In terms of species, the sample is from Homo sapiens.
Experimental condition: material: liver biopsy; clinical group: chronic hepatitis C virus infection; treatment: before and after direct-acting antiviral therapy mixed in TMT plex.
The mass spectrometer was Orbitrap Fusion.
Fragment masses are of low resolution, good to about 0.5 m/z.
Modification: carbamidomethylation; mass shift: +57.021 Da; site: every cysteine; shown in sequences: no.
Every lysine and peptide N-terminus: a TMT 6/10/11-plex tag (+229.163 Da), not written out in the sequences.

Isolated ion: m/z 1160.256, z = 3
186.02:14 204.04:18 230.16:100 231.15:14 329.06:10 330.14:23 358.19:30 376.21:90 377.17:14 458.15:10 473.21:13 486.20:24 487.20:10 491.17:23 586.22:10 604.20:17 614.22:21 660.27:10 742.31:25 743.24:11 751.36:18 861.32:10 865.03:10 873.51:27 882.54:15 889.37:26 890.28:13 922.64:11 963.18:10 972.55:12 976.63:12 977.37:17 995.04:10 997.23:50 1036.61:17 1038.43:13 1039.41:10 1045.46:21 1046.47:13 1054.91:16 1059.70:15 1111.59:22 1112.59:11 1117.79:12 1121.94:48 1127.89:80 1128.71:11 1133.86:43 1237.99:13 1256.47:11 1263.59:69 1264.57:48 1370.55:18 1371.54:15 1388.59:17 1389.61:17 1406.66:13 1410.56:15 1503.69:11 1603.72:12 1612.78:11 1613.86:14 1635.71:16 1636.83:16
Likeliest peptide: QQQQFSS[Phospho]LDDKPQFPGASAEFIDK
Chance of being right: 70%
Alternatives: QQQQFS[Phospho]SLDDKPQFPGASAEFIDK (prob. 30%)
Localization is not certain.
Protein: 2-oxoisovalerate dehydrogenase subunit alpha, mitochondrial (BCKDHA, P12694) | Location: 41-64 | Organism: Homo sapiens
Matched peaks, taking the likeliest candidate: a1 (330.14), b1 (358.19), y1 (376.21), y1+i (377.17), a2 (458.15), y2-18 (473.21), b2 (486.20), b2+i (487.20), y2 (491.17), a3 (586.22), y3 (604.20), b3 (614.22), b4 (742.31), b4+i (743.24), y4 (751.36), b11-98(2+) (873.51), b5 (889.37), b5+i (890.28), y14(2+) (997.23), y7 (1038.43), y7+i (1039.41), b7-98 (1045.46), b7-98+i (1046.47), y15(2+) (1054.91), b14-98(2+) (1059.70), precursor-98(3+) (1127.89), b8 (1256.47), y10 (1263.59), b10-98 (1388.59), b10-98+i (1389.61), y11 (1410.56), b23-98(2+) (1503.69), y13 (1635.71), y13+i (1636.83)